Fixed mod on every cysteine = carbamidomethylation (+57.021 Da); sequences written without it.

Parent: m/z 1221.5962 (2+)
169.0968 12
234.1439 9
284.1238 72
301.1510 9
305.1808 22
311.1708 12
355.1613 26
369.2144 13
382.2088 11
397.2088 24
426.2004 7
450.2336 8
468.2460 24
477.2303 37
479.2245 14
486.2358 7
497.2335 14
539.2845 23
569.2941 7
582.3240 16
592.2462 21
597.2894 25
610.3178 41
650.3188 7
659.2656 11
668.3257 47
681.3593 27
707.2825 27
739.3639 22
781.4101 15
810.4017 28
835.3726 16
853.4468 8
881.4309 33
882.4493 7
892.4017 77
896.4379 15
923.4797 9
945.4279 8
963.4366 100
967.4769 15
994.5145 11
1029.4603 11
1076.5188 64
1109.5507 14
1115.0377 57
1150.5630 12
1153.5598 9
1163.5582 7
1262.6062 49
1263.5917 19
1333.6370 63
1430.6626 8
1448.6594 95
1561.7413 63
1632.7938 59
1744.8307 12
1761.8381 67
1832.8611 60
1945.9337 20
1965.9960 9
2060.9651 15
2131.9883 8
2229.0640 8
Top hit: AAAPADLAEAIDAWIAGKDDGDASK
Confidence: 0.99
Mods: none
Share of listed intensity explained: 84%
Backbone bonds with an ion: 21 of 24
Protein: Pyruvate:ferredoxin oxidoreductase (nifJ, E6MEU9)
Protein positions: 905-929
Taxon: Pseudoramibacter alactolyticus
Observed mass: 2441.178 Da
Residues whose order the peaks leave open: G21-D22, S24-K25
Labelled peaks: 169.0968 = internal AP, 234.1439 = y(2), 284.1238 = internal PAD, 301.1510 = internal GKD, 305.1808 = y(3), 311.1708 = b(4), 355.1613 = internal APAD, 382.2088 = b(5), 397.2088 = internal PADL, 468.2460 = internal PADLA, 477.2303 = y(5), 479.2245 = b(6)-H2O, 486.2358 = internal IDAW, 497.2335 = b(6), 582.3240 = a(7), 592.2462 = y(6), 597.2894 = internal PADLAE, 610.3178 = b(7), 681.3593 = b(8), 707.2825 = y(7), 810.4017 = b(9), 835.3726 = y(8), 881.4309 = b(10), 892.4017 = y(9), 945.4279 = y(10)-H2O, 963.4366 = y(10), 994.5145 = b(11), 1076.5188 = y(11), 1109.5507 = b(12), 1115.0377 = y(22)++, 1150.5630 = y(23)++, 1262.6062 = y(12), 1333.6370 = y(13), 1430.6626 = y(14)-H2O, 1448.6594 = y(14), 1561.7413 = y(15), 1632.7938 = y(16), 1744.8307 = y(17)-NH3, 1761.8381 = y(17), 1832.8611 = y(18), 1945.9337 = y(19), 2060.9651 = y(20), 2131.9883 = y(21), 2229.0640 = y(22)

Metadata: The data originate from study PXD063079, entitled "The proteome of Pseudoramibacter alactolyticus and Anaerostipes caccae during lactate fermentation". Species listed for the study: Anaerostipes caccae and Pseudoramibacter alactolyticus. The sample: material: cells; time: mid-exponential phase. Protease for the digest: trypsin. How were the spectra acquired? On Q Exactive, using HCD.